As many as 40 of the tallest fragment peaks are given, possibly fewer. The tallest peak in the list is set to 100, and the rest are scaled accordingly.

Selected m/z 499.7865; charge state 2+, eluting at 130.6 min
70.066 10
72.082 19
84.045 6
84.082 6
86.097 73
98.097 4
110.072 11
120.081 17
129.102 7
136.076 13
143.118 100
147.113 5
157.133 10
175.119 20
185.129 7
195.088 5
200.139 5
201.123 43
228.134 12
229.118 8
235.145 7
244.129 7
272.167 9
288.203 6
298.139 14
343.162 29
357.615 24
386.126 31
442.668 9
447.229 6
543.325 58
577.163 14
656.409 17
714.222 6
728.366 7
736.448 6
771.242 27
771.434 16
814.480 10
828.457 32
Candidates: {"[Carbamidomethyl]-LGDLPGLTR": "high"}
PTMs: carbamidomethylation on the N-terminus
Calculated monoisotopic mass: 997.5556 Da
Mass error: +2.8 ppm
Share of listed intensity explained: 60%
Order taken from the database: P5-T8
Explained peaks: 175.12: y1 +R | 543.33: y5 | 272.17: y5 2+ | 656.41: y6 +L | 771.43: y7 +D | 828.46: y8 +G | 228.13: b2 +[Carbamidomethyl]-LG | 343.16: b3 +D | 143.12: a1 | 200.14: a2 | 201.12: internal-DL-CO | 229.12: internal-DL | 70.07: imm P | 86.10: imm L/I

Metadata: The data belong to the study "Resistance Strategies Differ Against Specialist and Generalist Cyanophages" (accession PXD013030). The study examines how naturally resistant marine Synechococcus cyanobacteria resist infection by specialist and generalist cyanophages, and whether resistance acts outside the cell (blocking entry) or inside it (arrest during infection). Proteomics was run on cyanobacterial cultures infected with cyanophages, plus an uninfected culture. Experimental condition: organism: Synechococcus; treatment: cyanophage infection. Protease for the digest: trypsin. Spectra from Q Exactive, fragmentation method HCD.